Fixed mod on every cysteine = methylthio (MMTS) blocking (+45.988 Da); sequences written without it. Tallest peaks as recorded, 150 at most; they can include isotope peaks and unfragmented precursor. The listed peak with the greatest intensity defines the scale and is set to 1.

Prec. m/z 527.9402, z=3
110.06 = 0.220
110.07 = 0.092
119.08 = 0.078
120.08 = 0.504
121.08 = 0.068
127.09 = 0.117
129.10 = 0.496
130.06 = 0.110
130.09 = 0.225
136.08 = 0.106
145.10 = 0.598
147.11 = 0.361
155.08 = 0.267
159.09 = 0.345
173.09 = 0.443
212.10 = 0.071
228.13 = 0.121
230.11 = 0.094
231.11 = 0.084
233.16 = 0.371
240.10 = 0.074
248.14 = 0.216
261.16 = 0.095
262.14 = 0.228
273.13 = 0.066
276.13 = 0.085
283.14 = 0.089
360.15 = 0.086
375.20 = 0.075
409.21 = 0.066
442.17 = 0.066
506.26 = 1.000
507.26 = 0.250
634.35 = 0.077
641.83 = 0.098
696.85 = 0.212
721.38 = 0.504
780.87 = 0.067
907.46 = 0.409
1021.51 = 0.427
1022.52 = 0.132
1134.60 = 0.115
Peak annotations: imm(F) (120.08) | imm(F) 13C (121.08) | y1-H2O (129.10) | y1-NH3 (130.09) | a2 (145.10) | y1 (147.11) | b2-H2O (155.08) | imm(W) (159.09) | b2 (173.09) | TQ-H2O internal (212.10) | LN internal (228.13) | TQ internal (230.11) | FL-CO internal (233.16) | QF-CO internal (248.14) | FL internal (261.16) | y2 (262.14) | QF internal (276.13) | b3-H2O (283.14) | PFD internal (360.15) | FLN internal (375.20) | y3 (409.21) | y4 (506.26) | y4 13C (507.26) | y5 (634.35) | y11-NH3²⁺ (696.85) | y6 (721.38) | y7 (907.46) | y8 (1021.51) | y8 13C (1022.52) | y9 (1134.60)
First choice: ATQFLNWSKPFDK
Confidence: 99%
Other candidates: n/a
Modifications: none
Formula: C75H108N18O20
Theoretical neutral mass: 1580.7987 Da
Matched intensity: 87%
Protein: Acetyl-coenzyme A synthetase 1 (ACS1, Q01574)
Precursor neutral mass: 1580.799 Da
Residues the ladder does not order: A1-T2, Q3-F4

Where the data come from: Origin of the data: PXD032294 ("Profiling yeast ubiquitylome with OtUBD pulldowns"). organism=Saccharomyces cerevisiae. Conditions of this sample: material: whole cell lysate, affinity pulldown eluate; medium: YPD; time: mid-exponential phase. Protein digestion was performed with trypsin. The instrument was Q Exactive.